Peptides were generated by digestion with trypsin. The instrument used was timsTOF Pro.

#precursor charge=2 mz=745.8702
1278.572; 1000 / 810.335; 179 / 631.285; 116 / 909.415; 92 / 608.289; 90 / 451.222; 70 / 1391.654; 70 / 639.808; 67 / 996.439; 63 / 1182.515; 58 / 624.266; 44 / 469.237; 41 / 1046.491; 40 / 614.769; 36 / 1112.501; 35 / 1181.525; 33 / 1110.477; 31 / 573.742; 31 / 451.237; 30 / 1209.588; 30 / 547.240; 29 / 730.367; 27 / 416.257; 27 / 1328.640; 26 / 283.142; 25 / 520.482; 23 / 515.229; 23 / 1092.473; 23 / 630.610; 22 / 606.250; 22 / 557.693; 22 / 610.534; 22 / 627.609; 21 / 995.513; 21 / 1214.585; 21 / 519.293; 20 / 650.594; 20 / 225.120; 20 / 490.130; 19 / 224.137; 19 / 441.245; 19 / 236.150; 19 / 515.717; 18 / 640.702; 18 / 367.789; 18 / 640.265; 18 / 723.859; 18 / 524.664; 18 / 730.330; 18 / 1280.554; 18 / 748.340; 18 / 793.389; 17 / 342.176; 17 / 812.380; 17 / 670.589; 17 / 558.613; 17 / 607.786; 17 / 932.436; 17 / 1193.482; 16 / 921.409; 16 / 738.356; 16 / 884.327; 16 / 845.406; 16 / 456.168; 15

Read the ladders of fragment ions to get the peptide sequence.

The 2+ precursor at m/z 745.8702 corresponds to a neutral mass of 1489.726 Da.

Start at 19.018 (water plus a proton) and follow the y series from the C-terminus:
y? 624.266: +605.248 = a stretch of undetermined residues
y? 810.335: +186.069 = W
y? 909.415: +99.080 = V
y? 996.439: +87.024 = S
y? 1110.477: +114.038 = N
y? 1181.525: +71.048 = A
y? 1278.572: +97.047 = P
y? 1391.654: +113.082 = L/I
Last y ion to MH+: 99.08 = V

What the steps support is VLPANSVW{605.248}; they leave the rest open. Any L could be I.

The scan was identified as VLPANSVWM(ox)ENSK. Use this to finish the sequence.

605.248 Da is M(ox)ENSK, whose residues add up to 605.248.
Total: 1489.724 Da calculated, 1489.726 Da from the precursor.

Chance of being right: 99%
Ion assignments:
internal-PANSV	469.237
y9-NH3²⁺	547.240
y5-H2O	606.250
y5	624.266
y11-NH3²⁺	631.285
y6	810.335
y7-CH4SO	845.406
y7	909.415
y8-CH4SO	932.436
y8	996.439
y9-CH4SO	1046.491
y9-H2O	1092.473
y9	1110.477
y10	1181.525
y11	1278.572
y12	1391.654